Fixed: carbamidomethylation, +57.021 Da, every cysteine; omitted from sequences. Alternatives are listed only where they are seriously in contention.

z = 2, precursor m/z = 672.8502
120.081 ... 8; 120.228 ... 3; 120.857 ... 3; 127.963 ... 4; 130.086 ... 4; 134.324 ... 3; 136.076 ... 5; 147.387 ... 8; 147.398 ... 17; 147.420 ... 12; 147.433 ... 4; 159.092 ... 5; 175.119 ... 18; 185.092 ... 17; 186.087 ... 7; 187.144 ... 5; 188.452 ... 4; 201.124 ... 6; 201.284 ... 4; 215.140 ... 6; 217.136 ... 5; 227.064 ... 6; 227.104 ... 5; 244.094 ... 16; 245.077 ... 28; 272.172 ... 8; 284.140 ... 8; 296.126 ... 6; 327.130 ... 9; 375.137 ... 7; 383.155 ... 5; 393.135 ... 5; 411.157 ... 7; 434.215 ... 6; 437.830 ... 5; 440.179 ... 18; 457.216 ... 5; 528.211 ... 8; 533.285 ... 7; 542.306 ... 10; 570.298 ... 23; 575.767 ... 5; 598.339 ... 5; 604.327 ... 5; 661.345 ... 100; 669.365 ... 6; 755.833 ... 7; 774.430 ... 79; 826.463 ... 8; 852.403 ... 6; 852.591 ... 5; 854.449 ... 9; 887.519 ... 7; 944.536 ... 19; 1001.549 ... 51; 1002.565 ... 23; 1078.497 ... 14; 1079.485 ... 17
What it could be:
1) EDVGGLLGAVCVR (99%)
Mods: only the fixed ones
Molecular formula: C56H97N17O19S
Theoretical neutral mass: 1343.6867 Da
Precursor mass error: -0.7 ppm
Matched intensity: 51%
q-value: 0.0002
Fragment ions:
120.081 ... 8 ?; 120.228 ... 3 ?; 120.857 ... 3 ?; 127.963 ... 4 ?; 130.086 ... 4 ?; 134.324 ... 3 ?; 136.076 ... 5 ?; 147.387 ... 8 ?; 147.398 ... 17 ?; 147.420 ... 12 ?; 147.433 ... 4 ?; 159.092 ... 5 ?; 175.119 ... 18 y1; 185.092 ... 17 ?; 186.087 ... 7 ?; 187.144 ... 5 ?; 188.452 ... 4 ?; 201.124 ... 6 ?; 201.284 ... 4 ?; 215.140 ... 6 ?; 217.136 ... 5 ?; 227.064 ... 6 b2-H2O; 227.104 ... 5 ?; 244.094 ... 16 ?; 245.077 ... 28 b2; 272.172 ... 8 ?; 284.140 ... 8 ?; 296.126 ... 6 ?; 327.130 ... 9 ?; 375.137 ... 7 ?; 383.155 ... 5 b4-H2O; 393.135 ... 5 ?; 411.157 ... 7 ?; 434.215 ... 6 y3; 437.830 ... 5 ?; 440.179 ... 18 b5-H2O; 457.216 ... 5 ?; 528.211 ... 8 ?; 533.285 ... 7 y4; 542.306 ... 10 y11-NH3++; 570.298 ... 23 ?; 575.767 ... 5 ?; 598.339 ... 5 ?; 604.327 ... 5 y5; 661.345 ... 100 y6; 669.365 ... 6 ?; 755.833 ... 7 ?; 774.430 ... 79 y7; 826.463 ... 8 ?; 852.403 ... 6 ?; 852.591 ... 5 ?; 854.449 ... 9 ?; 887.519 ... 7 y8; 944.536 ... 19 y9; 1001.549 ... 51 y10; 1002.565 ... 23 ?; 1078.497 ... 14 ?; 1079.485 ... 17 ?

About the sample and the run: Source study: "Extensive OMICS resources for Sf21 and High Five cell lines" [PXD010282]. The study's record names Spodoptera frugiperda and Trichoplusia ni. Sample conditions: strain: High Five; material: cells; extract: tryptic peptides, high pH reversed-phase prefractionated; method: MaxQuant Andromeda peak list, HCD FTMS. Enzymatic digestion was performed using trypsin. The software merged each recognised isotope cluster into one peak at charge 1.